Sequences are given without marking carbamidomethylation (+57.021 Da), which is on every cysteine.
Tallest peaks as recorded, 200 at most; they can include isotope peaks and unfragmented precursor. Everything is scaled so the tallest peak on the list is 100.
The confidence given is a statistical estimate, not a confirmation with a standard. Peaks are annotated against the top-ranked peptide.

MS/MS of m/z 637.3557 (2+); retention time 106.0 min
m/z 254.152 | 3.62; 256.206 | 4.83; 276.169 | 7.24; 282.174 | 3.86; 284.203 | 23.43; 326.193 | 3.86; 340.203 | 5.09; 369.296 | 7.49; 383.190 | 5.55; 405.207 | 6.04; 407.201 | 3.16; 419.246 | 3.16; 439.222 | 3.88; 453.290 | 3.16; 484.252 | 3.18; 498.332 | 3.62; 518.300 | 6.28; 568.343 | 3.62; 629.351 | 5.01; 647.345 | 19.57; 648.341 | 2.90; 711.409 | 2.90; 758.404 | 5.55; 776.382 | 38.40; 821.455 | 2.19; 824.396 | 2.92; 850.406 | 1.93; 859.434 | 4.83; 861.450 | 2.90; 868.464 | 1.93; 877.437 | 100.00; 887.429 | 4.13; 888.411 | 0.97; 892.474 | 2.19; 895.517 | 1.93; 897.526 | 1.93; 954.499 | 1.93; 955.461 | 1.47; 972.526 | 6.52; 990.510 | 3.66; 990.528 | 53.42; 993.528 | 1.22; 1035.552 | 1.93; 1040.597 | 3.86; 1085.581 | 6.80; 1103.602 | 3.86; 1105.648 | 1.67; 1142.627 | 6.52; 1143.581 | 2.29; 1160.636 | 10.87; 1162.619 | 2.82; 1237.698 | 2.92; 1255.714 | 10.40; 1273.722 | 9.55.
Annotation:
a3 256.206
y2 276.169
b3 284.203
y3 405.207
y7 2+ 439.222
b5 498.332
y4 518.300
y5 647.345
y6 776.382
y7-H2O 859.434
y7 877.437
y8-H2O 972.526
y8 990.510
y9-H2O 1085.581
y9 1103.602
y10-H2O 1142.627
y10-NH3 1143.581
y10 1160.636
Candidate: LGLLTEELETR [secure, 99%]
Modifications: none | Elemental formula: C55H96N14O20 | Calculated monoisotopic mass: 1272.6925 Da | Cleavages seen: 9 of 10 | Measured neutral mass: 1272.697 Da | Order taken from the database: T10-R11

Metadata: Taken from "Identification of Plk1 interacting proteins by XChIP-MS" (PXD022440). This sample is of Xenopus laevis origin. Proteins were digested with trypsin. Tandem mass spectra were obtained on TripleTOF 4600.